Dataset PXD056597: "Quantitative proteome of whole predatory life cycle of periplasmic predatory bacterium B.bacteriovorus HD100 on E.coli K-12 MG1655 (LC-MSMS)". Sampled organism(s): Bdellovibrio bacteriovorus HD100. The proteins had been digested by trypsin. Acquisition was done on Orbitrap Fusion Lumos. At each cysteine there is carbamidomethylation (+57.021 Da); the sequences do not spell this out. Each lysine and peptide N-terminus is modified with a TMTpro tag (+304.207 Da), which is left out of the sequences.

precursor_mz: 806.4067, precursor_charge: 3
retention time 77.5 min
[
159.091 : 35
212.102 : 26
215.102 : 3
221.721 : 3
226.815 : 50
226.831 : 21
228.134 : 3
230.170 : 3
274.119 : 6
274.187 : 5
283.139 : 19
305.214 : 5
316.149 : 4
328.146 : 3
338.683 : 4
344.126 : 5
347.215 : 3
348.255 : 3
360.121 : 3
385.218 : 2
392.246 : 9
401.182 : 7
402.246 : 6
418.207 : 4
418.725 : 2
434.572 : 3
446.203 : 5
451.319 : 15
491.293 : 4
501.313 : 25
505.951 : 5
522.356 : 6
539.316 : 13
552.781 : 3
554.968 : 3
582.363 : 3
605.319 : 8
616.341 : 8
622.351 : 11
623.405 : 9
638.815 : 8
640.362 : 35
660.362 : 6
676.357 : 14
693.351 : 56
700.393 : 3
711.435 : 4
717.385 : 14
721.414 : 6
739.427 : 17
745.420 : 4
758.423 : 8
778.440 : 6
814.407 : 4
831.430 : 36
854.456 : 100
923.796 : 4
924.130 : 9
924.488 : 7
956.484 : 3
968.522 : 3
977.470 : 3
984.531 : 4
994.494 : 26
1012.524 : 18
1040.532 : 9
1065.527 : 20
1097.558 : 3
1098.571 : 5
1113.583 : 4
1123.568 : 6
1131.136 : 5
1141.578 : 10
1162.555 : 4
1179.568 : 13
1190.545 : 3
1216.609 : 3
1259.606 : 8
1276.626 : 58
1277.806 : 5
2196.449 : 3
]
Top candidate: SFTVDWTPNAYNTDVQVR (99%)
PTMs: only the fixed ones; Elemental formula: C102[13C]7H162N26[15N]2O34; Calculated monoisotopic mass: 2416.1984 Da; Backbone bonds with an ion: 16 of 17; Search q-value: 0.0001; Source protein: Putative hemagglutinin/hemolysin-related protein (Bd0209, Q6MR86); Residues: 589-606; Neutral mass: 2416.198 Da; Residues whose order the peaks leave open: V17-R18
Assigned peaks: 274.187 y2 +VR, 402.246 y3 +Q, 501.313 y4 +V, 616.341 y5 +D, 717.385 y6 +T, 831.430 y7 +N, 994.494 y8 +Y, 1065.527 y9 +A, 1179.568 y10 +N, 1276.626 y11 +P, 638.815 y11^2+, 392.246 b1 +S, 539.316 b2 +F, 640.362 b3 +T, 739.427 b4 +V, 854.456 b5 +D, 1040.532 b6 +W, 1141.578 b7 +T, 385.218 y3-17, 814.407 y7-17, 977.470 y8-17, 1162.555 y10-17, 1259.606 y11-17, 622.351 b3-18, 721.414 b4-18, 1123.568 b7-18, 711.435 a4, 1113.583 a7, 212.102 int(PN), 215.102 int(VD), 228.134 int(VQ), 283.139 int(PNA), 316.149 int(TVD), 401.182 int(VDW), 446.203 int(PNAY), 159.091 Imm-W, 305.214 whole tag